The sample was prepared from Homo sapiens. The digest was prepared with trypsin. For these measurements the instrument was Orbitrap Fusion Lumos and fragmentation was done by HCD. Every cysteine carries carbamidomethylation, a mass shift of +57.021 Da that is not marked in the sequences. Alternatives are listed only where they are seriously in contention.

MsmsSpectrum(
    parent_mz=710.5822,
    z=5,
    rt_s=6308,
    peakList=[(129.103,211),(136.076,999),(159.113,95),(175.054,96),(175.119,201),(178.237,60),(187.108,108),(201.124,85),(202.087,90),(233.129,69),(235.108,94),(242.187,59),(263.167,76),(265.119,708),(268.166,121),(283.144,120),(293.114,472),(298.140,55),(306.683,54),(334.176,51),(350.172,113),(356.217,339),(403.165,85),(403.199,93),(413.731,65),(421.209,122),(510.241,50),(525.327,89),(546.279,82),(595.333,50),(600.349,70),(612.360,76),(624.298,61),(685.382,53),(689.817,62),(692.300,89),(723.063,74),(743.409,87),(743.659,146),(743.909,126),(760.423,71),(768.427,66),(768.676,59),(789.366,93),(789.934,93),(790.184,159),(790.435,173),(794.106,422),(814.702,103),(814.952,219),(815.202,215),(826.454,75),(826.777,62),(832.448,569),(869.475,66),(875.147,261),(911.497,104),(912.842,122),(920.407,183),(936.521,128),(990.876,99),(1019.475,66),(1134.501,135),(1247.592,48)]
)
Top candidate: YEVSVYALKDTLTSRPAQGVVTTLEN[+0.9840]VSPPRR isolated at M+1 (fairly high)
Molecular formula: C156H255N43O51
Monoisotopic mass: 3546.8682 Da
Explained intensity: 62%
Protein: Fibronectin (FN1, P02751)
Location: 1879-1910
Residues the ladder does not order: Y1-E2, V3-V5, L12-R15, P16-V20, V21-E25, P29-R31
Ion assignments: y1 +R (175.119), y4 +PPR (525.327), y4++ (263.167), y5 +S (612.360), y5++ (306.683), y6++ +V (356.217), y7 +N[+0.9840] (826.454), y7++ (413.731), y12++ (685.382), y17++ (911.497), y21+++ (760.423), y22+++ +T (794.106), y23+++ +D (832.448), y24+++ +K (875.147), y25+++ +L (912.842), y26+++ +A (936.521), y27+++ +Y (990.876), b2 +YE (293.114), y5-NH3 (595.333), a2 (265.119), internal-VS-CO (159.113), internal-VS (187.108), internal-VT (201.124), internal-YA (235.108), internal-LK (242.187), internal-VYA (334.176), internal-SVY (350.172), internal-SVYA (421.209), imm(Y) (136.076)